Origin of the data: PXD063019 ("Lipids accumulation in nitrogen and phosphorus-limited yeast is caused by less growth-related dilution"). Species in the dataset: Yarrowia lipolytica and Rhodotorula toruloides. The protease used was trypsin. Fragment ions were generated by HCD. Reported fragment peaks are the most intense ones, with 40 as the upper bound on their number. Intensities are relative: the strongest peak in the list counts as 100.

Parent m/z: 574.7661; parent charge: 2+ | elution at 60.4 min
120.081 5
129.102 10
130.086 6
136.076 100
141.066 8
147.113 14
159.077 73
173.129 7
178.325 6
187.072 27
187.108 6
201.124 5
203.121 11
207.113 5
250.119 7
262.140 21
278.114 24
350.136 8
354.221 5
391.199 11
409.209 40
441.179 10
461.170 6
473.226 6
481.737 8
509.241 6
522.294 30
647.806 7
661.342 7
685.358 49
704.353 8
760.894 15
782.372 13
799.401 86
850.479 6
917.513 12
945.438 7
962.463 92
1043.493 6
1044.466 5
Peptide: DAYNYLFDK (firm)
Modified residues: none
Chemical formula: C54H73N11O17
Monoisotopic mass: 1147.5186 Da
Precursor error: -0.8 ppm
Bond coverage: 7 of 8
Measured neutral mass: 1147.518 Da
Order taken from the database: D1-A2
Peak labels: 120.081 F immonium | 129.102 y1-H2O | 130.086 y1-NH3 | 136.076 Y immonium | 147.113 y1 | 159.077 a2 | 187.072 b2 | 250.119 internal YN-CO | 262.140 y2 | 278.114 internal YN | 350.136 b3 | 391.199 y3-H2O | 409.209 y3 | 441.179 internal YNY | 473.226 y7-NH3 2+ | 481.737 y7 2+ | 522.294 y4 | 685.358 y5 | 782.372 y6-NH3 | 799.401 y6 | 945.438 y7-NH3 | 962.463 y7